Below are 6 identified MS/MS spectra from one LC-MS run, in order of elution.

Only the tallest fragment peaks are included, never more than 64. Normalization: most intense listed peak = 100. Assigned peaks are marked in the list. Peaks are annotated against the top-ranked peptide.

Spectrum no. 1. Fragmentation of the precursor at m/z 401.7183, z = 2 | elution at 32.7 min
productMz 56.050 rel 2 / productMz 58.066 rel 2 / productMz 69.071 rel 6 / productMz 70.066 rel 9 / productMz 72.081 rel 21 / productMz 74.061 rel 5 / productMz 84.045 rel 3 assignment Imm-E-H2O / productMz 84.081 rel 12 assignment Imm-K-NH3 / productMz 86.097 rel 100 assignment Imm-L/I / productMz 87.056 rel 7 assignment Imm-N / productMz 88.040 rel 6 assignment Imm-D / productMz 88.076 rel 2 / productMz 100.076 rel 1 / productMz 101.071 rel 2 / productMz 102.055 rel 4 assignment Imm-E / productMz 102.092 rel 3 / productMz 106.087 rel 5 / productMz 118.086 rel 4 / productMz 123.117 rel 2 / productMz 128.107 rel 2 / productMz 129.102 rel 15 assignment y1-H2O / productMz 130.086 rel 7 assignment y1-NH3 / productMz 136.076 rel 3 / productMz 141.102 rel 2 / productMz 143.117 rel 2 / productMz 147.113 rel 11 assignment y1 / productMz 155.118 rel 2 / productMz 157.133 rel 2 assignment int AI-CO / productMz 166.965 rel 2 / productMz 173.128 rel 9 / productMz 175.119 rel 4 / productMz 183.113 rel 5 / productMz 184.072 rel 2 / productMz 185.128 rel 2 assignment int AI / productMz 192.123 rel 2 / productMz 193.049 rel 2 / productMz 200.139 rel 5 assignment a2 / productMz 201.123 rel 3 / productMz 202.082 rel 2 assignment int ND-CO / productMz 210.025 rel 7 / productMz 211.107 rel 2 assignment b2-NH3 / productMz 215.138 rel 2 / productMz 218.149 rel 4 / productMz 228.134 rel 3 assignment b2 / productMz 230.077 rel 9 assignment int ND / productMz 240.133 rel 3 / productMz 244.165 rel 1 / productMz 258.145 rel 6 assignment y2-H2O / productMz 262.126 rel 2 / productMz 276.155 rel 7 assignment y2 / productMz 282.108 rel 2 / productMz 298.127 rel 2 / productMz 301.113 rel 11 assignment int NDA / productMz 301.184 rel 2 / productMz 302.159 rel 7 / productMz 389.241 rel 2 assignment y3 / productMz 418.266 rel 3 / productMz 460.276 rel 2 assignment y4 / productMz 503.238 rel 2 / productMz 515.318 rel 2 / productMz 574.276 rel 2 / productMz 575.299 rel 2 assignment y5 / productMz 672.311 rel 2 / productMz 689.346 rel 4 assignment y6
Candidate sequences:
#1 INDAIEK	99%
Mods: none; Bond coverage: 6 of 6; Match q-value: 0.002; Measured neutral mass: 801.422 Da

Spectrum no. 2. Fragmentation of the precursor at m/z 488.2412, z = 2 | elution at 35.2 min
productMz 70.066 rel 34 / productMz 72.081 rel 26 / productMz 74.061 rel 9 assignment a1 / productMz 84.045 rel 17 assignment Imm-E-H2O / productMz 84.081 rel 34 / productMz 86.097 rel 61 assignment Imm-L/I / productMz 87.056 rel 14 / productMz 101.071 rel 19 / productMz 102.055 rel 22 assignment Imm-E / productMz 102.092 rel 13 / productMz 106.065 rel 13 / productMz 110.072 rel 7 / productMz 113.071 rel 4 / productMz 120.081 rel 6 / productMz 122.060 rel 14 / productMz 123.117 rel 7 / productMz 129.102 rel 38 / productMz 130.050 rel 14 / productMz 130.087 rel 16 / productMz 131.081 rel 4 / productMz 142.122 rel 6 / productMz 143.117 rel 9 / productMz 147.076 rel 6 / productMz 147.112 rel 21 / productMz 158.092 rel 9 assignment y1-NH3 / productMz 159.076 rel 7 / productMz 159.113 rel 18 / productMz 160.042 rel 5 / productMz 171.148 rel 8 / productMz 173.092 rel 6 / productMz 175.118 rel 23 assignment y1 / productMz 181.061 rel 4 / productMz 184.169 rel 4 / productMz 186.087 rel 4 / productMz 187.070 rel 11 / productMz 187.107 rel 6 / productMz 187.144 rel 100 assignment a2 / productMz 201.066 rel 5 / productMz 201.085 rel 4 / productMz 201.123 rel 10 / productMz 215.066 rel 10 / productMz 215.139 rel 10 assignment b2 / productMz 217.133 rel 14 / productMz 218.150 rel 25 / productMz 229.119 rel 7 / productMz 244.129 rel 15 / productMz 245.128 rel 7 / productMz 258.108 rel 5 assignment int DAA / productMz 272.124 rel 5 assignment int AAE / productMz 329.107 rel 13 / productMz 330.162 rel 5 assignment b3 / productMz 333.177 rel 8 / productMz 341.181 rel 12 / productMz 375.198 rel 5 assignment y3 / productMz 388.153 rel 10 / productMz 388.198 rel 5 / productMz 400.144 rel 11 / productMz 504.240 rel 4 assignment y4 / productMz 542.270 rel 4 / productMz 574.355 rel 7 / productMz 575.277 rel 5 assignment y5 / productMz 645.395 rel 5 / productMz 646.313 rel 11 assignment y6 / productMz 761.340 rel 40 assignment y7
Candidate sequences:
#1 TIDAAEAER	99%
Mods: none; Bond coverage: 6 of 8; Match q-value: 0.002; Measured neutral mass: 974.468 Da

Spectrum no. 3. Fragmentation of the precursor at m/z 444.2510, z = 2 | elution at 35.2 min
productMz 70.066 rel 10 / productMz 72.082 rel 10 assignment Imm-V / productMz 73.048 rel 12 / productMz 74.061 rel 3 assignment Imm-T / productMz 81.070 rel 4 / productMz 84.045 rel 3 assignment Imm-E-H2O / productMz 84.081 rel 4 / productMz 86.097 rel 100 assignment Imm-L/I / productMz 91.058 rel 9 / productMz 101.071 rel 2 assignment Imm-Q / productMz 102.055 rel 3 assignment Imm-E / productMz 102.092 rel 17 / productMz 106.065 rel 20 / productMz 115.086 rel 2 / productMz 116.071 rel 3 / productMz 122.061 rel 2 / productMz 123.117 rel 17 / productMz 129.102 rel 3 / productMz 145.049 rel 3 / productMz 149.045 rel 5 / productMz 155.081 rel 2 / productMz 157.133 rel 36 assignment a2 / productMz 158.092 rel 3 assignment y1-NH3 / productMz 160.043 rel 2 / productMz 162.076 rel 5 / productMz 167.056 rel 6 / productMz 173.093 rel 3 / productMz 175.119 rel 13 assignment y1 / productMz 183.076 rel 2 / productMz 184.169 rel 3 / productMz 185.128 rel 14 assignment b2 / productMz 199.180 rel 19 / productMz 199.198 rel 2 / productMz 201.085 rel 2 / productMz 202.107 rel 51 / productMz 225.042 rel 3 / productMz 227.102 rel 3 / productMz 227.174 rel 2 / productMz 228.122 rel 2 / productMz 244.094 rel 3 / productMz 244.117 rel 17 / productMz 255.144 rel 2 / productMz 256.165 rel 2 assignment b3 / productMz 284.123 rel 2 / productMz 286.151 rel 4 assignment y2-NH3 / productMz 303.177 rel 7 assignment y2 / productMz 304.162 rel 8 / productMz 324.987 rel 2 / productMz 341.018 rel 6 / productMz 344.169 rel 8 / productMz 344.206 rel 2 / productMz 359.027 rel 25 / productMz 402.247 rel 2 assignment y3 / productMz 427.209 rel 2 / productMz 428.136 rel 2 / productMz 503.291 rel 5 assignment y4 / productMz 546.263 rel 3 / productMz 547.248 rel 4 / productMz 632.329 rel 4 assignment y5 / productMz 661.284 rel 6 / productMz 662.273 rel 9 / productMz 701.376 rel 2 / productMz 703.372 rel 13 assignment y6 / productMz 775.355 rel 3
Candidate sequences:
#1 ALAETVQR	99%
Mods: none; Bond coverage: 6 of 7; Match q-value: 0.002; Measured neutral mass: 886.487 Da

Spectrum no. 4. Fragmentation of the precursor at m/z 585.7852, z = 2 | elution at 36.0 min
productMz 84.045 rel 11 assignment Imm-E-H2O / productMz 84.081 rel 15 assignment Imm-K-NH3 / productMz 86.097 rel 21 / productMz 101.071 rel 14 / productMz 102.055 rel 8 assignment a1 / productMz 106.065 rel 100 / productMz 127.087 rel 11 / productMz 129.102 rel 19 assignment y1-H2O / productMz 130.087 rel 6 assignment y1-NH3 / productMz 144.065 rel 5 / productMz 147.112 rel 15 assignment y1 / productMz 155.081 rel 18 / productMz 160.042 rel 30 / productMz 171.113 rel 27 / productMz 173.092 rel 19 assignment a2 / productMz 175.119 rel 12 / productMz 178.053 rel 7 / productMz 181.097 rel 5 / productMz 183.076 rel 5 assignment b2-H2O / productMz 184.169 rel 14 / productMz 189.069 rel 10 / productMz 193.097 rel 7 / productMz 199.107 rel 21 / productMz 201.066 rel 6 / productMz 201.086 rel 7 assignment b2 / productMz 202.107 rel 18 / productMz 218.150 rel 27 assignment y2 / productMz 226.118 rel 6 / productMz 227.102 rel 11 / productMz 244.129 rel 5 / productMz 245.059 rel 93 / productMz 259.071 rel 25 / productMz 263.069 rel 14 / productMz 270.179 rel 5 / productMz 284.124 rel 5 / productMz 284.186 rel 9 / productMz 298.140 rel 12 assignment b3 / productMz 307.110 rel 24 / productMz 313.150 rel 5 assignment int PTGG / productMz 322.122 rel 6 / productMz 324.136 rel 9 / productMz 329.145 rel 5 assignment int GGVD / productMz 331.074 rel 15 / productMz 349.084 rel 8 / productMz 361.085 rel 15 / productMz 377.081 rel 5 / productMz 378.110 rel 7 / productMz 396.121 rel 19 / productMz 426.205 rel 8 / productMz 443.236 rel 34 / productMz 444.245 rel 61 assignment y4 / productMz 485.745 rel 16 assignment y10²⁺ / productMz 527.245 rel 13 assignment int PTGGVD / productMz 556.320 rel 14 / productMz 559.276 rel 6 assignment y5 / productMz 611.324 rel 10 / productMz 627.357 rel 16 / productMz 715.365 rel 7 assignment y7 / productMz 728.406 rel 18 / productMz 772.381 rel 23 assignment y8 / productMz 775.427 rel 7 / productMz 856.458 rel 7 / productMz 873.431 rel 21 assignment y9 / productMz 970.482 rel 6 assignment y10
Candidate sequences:
#1 EAPTGGVDPEAK	99%
Mods: none; Bond coverage: 8 of 11; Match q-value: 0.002; Measured neutral mass: 1169.556 Da

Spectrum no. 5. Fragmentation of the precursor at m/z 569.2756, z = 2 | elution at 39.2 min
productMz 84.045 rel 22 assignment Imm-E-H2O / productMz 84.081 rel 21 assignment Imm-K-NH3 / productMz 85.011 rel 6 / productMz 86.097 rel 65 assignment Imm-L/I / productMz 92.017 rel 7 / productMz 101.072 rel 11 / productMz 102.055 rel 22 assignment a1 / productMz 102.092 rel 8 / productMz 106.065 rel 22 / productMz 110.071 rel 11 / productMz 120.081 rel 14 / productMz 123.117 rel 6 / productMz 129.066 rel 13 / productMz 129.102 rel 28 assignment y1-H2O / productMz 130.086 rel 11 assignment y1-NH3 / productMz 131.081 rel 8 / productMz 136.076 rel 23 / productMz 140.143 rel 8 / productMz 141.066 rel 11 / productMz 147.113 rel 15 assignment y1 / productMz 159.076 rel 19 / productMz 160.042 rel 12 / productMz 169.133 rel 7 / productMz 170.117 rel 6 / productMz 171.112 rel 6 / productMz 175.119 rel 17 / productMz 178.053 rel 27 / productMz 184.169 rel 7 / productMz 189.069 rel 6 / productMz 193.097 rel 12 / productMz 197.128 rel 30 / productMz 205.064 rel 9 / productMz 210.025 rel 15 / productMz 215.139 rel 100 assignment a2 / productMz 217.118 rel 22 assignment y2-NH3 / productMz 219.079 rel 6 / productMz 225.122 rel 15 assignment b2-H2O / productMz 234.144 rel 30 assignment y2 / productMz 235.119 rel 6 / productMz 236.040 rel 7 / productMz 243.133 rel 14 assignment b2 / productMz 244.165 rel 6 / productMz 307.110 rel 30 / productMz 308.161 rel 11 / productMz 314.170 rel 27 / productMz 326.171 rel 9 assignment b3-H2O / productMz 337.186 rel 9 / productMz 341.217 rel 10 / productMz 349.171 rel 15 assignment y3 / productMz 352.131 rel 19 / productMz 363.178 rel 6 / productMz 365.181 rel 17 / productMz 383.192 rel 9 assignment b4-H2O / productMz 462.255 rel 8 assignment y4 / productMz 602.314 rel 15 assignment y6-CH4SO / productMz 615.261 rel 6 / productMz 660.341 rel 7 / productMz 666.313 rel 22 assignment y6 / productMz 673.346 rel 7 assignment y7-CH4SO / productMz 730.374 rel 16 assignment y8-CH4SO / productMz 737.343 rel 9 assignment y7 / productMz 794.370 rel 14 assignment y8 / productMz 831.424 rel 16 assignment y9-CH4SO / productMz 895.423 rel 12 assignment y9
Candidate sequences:
#1 ELTGAGM(+15.99)LDSK	99%
Mods: oxidation on M7; Bond coverage: 8 of 10; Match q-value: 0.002; Measured neutral mass: 1136.537 Da

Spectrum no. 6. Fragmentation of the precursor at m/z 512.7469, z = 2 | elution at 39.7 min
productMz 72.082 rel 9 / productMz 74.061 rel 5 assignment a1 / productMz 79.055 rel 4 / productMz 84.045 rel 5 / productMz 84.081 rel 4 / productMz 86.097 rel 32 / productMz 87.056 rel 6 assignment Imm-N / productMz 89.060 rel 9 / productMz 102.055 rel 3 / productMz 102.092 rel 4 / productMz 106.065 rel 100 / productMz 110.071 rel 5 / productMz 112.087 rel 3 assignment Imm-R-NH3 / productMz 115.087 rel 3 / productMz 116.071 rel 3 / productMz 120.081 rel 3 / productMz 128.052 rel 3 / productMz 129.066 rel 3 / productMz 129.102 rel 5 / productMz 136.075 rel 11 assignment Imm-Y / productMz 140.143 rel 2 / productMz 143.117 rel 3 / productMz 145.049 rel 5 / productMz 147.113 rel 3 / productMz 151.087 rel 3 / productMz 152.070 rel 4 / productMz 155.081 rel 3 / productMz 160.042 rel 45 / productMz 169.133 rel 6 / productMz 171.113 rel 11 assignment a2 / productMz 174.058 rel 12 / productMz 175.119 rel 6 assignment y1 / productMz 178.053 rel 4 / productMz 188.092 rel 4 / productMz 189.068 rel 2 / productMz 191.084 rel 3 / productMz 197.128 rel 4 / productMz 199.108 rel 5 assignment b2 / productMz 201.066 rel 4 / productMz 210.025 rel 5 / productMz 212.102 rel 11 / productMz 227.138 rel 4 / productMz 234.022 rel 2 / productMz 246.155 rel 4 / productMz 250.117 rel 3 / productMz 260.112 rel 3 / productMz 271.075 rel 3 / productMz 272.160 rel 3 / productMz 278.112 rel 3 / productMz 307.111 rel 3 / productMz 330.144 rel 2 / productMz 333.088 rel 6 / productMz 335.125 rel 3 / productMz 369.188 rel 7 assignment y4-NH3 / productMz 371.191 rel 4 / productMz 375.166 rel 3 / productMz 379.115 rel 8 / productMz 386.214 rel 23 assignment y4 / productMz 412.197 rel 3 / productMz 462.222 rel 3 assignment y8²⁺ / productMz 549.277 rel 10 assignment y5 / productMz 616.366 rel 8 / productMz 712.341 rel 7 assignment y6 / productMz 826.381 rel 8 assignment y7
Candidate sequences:
#1 TPNYYPGGR	99%
Mods: none; Bond coverage: 6 of 8; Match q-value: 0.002; Measured neutral mass: 1023.479 Da

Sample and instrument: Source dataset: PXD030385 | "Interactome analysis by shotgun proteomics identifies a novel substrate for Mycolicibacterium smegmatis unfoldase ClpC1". The sample was obtained from Mycolicibacterium smegmatis MC2 155. The proteins were cleaved with trypsin. Mass spectrometer: Q Exactive.